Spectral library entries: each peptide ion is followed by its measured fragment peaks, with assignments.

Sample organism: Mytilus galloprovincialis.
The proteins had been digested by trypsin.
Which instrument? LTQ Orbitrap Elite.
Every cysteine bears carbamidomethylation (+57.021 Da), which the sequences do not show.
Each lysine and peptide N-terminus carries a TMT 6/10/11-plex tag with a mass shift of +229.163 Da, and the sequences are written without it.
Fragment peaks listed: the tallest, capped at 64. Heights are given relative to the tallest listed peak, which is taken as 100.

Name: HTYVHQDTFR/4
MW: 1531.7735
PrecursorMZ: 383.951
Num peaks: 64
101.070 7 imm Q
102.055 3
110.071 100 imm H
116.070 3
120.081 19 imm F
136.076 28 imm Y
141.102 3
158.092 6 y1-NH3
166.061 4
170.121 5
175.119 21 y1
181.061 2
189.087 2
199.072 2
202.086 4
209.140 2 internal-VH-CO
220.108 2
221.128 4
230.170 40 tag ion
235.144 4
237.123 9 internal-TY-CO
237.135 4 internal-VH
248.180 5
253.241 17
255.248 3
255.261 17
257.255 18
259.274 23
261.268 28
265.118 3 internal-TY
273.213 3
305.160 7 y2-NH3
322.188 11 y2
339.234 6 a1
345.197 12
351.311 3
367.229 15 b1
376.276 11
379.187 3
388.238 2
416.234 5
423.235 21 y3
424.248 5
437.217 2
450.267 3 b2-H2O
468.277 14 b2
494.237 2
531.242 3
538.262 18 y4
585.335 2
603.347 2 a3
613.330 6 b3-H2O
631.339 15 b3
648.311 3 y5-H2O
649.292 16 y5-NH3
666.322 15 y5
702.411 2 a4
712.394 3 b4-H2O
730.406 9 b4
768.342 3
803.380 8 y6
1027.748 4
1238.528 2
1311.702 2
Estimated confidence: very strong